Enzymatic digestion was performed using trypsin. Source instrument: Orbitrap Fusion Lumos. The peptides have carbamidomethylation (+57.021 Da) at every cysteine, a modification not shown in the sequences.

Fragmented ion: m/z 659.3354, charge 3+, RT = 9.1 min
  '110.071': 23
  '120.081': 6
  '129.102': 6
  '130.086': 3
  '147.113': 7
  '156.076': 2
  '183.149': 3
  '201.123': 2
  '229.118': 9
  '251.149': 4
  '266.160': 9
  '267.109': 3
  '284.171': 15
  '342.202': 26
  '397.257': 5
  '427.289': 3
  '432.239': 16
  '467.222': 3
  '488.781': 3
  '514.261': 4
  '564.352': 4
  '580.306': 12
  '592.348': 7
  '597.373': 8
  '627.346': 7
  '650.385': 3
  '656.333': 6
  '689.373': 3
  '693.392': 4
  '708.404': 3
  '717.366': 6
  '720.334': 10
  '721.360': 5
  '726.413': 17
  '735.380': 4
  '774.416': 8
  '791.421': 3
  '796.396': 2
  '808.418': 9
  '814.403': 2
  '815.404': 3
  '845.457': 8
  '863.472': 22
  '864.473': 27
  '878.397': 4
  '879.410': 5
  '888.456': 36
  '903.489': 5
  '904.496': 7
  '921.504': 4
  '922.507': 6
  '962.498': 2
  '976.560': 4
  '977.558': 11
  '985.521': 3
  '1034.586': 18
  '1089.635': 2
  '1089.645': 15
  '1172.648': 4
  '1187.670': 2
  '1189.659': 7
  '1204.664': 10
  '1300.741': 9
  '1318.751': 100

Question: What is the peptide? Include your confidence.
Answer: VREEIFNPLGTPSQNM[+15.9949]K
Chance of being right: 99%

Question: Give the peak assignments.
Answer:
120.081: b2-NH3 2+
129.102: y1-H2O
130.086: y1-NH3
147.113: y1
514.261: b4
627.346: b5
656.333: y6-CH4SO
720.334: y6
774.416: b6
796.396: y14 2+
814.403: y8-CH4SO
878.397: y8
888.456: b7

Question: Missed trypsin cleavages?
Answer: The number of missed sites is 1: after R2.

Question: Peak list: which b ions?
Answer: b4, b5, b6 and b7.